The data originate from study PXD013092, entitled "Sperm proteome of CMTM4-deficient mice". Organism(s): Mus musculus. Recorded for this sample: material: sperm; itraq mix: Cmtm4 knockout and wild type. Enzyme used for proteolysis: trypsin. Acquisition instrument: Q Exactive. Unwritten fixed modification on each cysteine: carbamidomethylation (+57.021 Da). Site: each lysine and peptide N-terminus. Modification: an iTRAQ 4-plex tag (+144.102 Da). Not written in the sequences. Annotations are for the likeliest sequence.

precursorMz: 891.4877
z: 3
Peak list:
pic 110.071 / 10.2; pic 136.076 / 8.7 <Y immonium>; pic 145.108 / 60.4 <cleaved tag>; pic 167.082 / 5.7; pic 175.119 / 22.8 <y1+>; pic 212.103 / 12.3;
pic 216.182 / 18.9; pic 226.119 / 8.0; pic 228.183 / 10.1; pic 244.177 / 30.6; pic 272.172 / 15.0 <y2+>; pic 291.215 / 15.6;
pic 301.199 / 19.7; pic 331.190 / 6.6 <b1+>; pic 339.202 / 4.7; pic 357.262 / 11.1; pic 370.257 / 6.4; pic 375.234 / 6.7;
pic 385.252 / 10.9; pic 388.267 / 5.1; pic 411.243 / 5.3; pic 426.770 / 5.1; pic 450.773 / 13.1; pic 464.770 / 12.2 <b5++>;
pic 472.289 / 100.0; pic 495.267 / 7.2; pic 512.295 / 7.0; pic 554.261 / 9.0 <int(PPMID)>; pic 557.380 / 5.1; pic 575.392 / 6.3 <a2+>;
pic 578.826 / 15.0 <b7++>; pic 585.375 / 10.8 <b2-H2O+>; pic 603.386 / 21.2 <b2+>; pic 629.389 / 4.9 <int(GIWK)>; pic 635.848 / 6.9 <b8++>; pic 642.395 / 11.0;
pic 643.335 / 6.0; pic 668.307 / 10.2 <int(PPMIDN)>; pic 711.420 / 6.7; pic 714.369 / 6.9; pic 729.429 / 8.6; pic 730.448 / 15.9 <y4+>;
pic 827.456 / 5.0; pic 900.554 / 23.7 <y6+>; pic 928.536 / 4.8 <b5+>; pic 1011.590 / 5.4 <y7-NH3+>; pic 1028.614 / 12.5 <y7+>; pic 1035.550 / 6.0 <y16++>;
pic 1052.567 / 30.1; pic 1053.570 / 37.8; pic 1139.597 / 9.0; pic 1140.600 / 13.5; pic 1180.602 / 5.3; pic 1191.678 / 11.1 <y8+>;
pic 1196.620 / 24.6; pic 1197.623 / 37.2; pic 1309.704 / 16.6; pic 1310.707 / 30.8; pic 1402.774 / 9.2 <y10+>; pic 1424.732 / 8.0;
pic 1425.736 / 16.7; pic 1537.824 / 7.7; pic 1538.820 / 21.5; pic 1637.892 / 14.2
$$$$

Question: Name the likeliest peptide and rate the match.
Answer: WKPPMIDNPNYQGIWKPR (confidence 0.99)

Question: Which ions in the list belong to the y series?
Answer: y1, y2, y4, y6, y7, y8, y10 and y16.